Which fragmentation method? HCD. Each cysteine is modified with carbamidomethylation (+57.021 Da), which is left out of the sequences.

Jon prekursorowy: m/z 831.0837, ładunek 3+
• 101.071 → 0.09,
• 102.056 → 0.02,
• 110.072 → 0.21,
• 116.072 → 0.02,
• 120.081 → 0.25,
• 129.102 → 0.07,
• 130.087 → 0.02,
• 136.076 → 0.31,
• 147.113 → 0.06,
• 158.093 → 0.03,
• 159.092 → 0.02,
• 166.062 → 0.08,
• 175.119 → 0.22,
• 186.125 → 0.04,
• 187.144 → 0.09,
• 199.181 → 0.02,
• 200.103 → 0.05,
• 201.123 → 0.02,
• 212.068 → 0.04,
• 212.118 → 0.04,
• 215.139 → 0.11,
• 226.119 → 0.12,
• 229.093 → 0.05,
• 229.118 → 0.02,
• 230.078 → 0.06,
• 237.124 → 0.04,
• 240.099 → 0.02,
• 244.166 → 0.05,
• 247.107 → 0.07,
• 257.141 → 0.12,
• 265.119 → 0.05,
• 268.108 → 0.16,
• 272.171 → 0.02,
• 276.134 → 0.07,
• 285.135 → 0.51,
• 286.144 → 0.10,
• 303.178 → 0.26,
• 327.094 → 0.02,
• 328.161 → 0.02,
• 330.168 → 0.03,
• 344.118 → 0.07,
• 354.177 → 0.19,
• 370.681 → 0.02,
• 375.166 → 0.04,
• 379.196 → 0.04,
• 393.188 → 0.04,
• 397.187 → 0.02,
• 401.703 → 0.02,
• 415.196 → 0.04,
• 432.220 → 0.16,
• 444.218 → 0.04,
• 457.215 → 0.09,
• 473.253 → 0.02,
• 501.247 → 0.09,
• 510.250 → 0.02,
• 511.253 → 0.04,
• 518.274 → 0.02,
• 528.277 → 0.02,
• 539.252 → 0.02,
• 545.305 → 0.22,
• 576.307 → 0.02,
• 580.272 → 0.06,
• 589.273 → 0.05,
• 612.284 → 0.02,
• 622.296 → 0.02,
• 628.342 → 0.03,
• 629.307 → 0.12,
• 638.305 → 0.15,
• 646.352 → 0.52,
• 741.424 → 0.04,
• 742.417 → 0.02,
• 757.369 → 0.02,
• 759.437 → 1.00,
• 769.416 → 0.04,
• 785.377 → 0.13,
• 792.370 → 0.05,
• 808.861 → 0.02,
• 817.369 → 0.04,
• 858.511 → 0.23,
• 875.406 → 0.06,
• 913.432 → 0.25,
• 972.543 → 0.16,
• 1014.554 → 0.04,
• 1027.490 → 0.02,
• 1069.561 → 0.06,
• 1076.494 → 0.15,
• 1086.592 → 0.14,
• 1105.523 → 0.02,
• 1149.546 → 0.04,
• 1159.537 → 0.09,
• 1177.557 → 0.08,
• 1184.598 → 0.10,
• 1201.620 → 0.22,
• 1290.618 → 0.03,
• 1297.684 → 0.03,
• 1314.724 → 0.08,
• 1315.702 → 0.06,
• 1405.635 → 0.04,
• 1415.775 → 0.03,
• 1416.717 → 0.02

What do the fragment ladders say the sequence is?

For the precursor at m/z 831.0837 in charge state 3+, the neutral mass is 2490.229 Da.

y ladder, starting at 19.018 for water plus a proton, read from the C-terminus:
y1 175.119: +156.101 = R
y2 303.178: +128.059 = Q
y3 432.220: +129.042 = E
y4 545.305: +113.085 = L/I
y5 646.352: +101.047 = T
y6 759.437: +113.085 = L/I
y7 858.511: +99.074 = V
y8 972.543: +114.032 = N
y9 1086.592: +114.049 = N
y10 1201.620: +115.028 = D
y11 1314.724: +113.104 = L/I
y12 1415.775: +101.051 = T
Going from the last y ion to the whole peptide (MH+): 1075.46 = a stretch of undetermined residues

Here is the b series, read from the N-terminus and starting from a proton (1.007):
b2 285.135: +284.128 = tentatively F + H, order unknown
b4 510.250: +225.115 = tentatively P + Q, order unknown
b5 638.305: +128.055 = Q
b6 785.377: +147.072 = F
b7 913.432: +128.055 = Q
b8 1076.494: +163.062 = Y
b9 1177.557: +101.063 = T

Combined: (284.128 Da)(225.115 Da)QFQYTLDNNVLTLEQR. These steps give only the mass of each gap. I and L are not distinguished.

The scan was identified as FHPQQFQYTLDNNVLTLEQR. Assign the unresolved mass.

Gap 284.128 -> FH (284.127)
Gap 225.115 -> PQ (225.111)
Total: 2490.229 Da calculated, 2490.229 Da from the precursor.

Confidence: confident
Peak annotations: y6 = 759.44, y5 = 646.35, b2 = 285.14, Imm-Y = 136.08, y2 = 303.18, Imm-F = 120.08, b7 = 913.43, y7 = 858.51, y4 = 545.31, y10 = 1201.62, y1 = 175.12, Imm-H = 110.07, internal PQQ = 354.18, y8 = 972.54, y3 = 432.22, b5 = 638.31, b8 = 1076.49, y9 = 1086.59, b6 = 785.38, internal PQQFQ = 629.31, a2 = 257.14, internal PQ = 226.12, internal TL = 215.14, y10-NH3 = 1184.60, b9-H2O = 1159.54, internal PQQF = 501.25, internal TL-CO = 187.14, b7²⁺ = 457.22, Imm-Q = 101.07, b9 = 1177.56, y11 = 1314.72, internal DNN = 344.12, internal QF = 276.13, internal YT-H2O = 247.11, internal DN = 230.08, y9-NH3 = 1069.56, b9-H2O²⁺ = 580.27, internal PQQFQY = 792.37, b9²⁺ = 589.27, internal NN = 229.09, internal YT = 265.12, b6²⁺ = 393.19, y6-H2O = 741.42, internal YT-CO = 237.12, b13²⁺ = 817.37, a9 = 1149.55, b11 = 1405.64, y3-NH3 = 415.20, y12 = 1415.78, internal TLD = 330.17, y11-NH3 = 1297.68, y5-H2O = 628.34, b10 = 1290.62, y1-NH3 = 158.09, b4 = 510.25, internal LD-CO = 201.12, Imm-E = 102.06, b13-NH3²⁺ = 808.86, y4-NH3 = 528.28, y6-NH3 = 742.42, internal LD = 229.12, internal NNV = 328.16